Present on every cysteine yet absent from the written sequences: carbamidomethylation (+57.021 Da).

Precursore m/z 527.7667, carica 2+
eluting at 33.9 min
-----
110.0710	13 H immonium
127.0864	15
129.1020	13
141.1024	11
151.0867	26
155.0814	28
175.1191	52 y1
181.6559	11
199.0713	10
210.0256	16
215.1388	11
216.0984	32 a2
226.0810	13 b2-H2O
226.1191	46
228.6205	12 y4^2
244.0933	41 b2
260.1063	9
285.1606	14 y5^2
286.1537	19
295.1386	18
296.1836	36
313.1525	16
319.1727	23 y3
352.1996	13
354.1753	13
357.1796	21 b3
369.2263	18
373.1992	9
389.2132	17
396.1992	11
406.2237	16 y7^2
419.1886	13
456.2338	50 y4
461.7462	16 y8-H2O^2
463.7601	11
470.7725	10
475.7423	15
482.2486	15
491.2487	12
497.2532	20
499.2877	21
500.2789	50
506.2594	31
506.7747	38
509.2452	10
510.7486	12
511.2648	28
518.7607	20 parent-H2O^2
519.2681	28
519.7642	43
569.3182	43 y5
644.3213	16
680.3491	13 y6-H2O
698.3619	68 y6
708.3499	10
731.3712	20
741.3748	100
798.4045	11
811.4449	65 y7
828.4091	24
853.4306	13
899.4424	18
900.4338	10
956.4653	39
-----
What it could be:
- NELELHSGR (very high, 99%)
Error: -1.4 ppm
Backbone bonds with an ion: 6 of 8
Source protein: DUF7159 domain-containing protein (Rv1887, O07745)
Organism: Mycobacterium tuberculosis
Observed mass: 1053.519 Da

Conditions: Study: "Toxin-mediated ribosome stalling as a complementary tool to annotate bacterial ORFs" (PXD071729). The sample derives from Mycobacterium tuberculosis H37Rv. The proteins were cleaved with trypsin. MS/MS acquired on Orbitrap Eclipse.